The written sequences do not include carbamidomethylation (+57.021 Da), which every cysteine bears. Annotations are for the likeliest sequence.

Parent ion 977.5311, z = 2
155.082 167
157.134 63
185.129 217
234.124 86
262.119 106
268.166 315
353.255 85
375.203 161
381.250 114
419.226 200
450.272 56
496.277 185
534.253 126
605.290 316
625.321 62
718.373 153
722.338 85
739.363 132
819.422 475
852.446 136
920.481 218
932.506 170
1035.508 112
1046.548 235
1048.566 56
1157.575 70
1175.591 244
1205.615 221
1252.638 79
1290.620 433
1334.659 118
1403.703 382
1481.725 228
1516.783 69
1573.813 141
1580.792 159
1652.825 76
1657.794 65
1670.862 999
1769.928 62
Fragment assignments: 419.23 [y4]; 534.25 [y5]; 605.29 [y6]; 718.37 [y7]; 819.42 [y8]; 932.51 [y9]; 1046.55 [y10]; 1175.59 [y11]; 1290.62 [y12]; 1403.70 [y13]; 1516.78 [y14]; 1573.81 [y15]; 1670.86 [y16]; 1769.93 [y17]; 185.13 [b2]; 381.25 [b4]; 1157.58 [y11-H2O]; 157.13 [a2]; 353.26 [a4]; 155.08 [int PG]; 268.17 [int AVP]; 496.28 [int PGLLD]; 625.32 [int PGLLDE]
Peptide matches:
* LAVPGLLDENITIADSNAK [near certain]
PTMs: none
Theoretical neutral mass: 1953.0419 Da
Cleavages seen: 14 of 18
Neutral mass: 1953.048 Da
Residues whose order the peaks leave open: L1-A2, S16-K19

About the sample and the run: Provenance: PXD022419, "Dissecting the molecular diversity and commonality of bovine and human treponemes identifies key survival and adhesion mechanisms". Recorded for this sample: organism: Treponema phagedenis; material: cell pellet. Protease: trypsin. What were the spectra measured on? Q Exactive.